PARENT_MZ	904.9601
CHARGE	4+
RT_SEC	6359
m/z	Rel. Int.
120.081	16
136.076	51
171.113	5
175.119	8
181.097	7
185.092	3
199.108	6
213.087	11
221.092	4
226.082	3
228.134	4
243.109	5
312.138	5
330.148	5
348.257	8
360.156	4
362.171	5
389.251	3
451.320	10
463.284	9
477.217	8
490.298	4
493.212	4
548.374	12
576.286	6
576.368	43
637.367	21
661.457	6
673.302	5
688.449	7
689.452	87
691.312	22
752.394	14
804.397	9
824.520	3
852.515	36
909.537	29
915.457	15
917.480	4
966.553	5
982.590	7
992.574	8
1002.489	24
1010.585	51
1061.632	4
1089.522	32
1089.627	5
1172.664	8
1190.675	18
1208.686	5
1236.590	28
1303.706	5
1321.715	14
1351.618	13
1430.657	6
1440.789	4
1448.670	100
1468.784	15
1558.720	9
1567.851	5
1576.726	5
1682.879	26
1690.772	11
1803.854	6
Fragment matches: 175.119 = y_1 +R | 389.251 = y_3 +TI | 490.298 = y_4 +T | 637.367 = y_5 +F | 752.394 = y_6 +D | 915.457 = y_7 +Y | 1002.489 = y_8 +S | 1089.522 = y_9 +S | 1236.590 = y_10 +F | 1351.618 = y_11 +D | 1448.670 = y_12 +P | 1576.726 = y_13 +Q | 1690.772 = y_14 +N | 1803.854 = y_15 +L | 463.284 = b_2 +[TMTpro]-GT | 576.368 = b_3 +L | 689.452 = b_4 +L | 852.515 = b_5 +Y | 909.537 = b_6 +G | 1010.585 = b_7 +T | 1208.686 = b_9 +PT | 1430.657 = y_12-H2O | 1558.720 = y_13-H2O | 992.574 = b_7-H2O | 1089.627 = b_8-H2O | 1190.675 = b_9-H2O | 1321.715 = b_10-H2O | 1468.784 = b_11-H2O | 1567.851 = b_12-H2O | 1682.879 = b_13-H2O | 548.374 = a_3 | 661.457 = a_4 | 824.520 = a_5 | 982.590 = a_7 | 171.113 = int. TP-CO | 181.097 = int. TP-H2O | 185.092 = int. PD-CO | 199.108 = int. TP | 213.087 = int. PD | 221.092 = int. YG | 228.134 = int. LN | 243.109 = int. NQ | 312.138 = int. PTM-H2O | 330.148 = int. PTM | 360.156 = int. PDF | 362.171 = int. FVD | 477.217 = int. PTMF | 493.212 = int. MFVD | 576.286 = int. PTMFV | 691.312 = int. PTMFVD | 120.081 = immonium F | 136.076 = immonium Y
Best hit: [TMTpro]-GTLLYGTPTMFVDILNQPDFSSYDFTTIR
Confidence in the match: near certain, 99%
Other possibilities: none
PTMs: a TMTpro tag on the N-terminus
Calculated mass: 3615.8132 Da
Error: -0.5 ppm
Explained intensity: 92%
Backbone bonds with an ion: 21 of 28
Neutral mass: 3615.811 Da
Order not shown by the fragments: G1-T2, P8-T9, M10-I14, T27-I28

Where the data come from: The biological source of the sample is Rattus norvegicus. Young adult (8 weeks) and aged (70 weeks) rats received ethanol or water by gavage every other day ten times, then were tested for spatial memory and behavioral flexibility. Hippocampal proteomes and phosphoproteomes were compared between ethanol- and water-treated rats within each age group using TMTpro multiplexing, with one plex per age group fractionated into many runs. Sample details: material: hippocampus; time: aged (70 weeks old at start); tmt mix: ethanol gavage and water gavage rats; fraction: 14. The digesting enzyme was trypsin. Recorded on Q Exactive HF.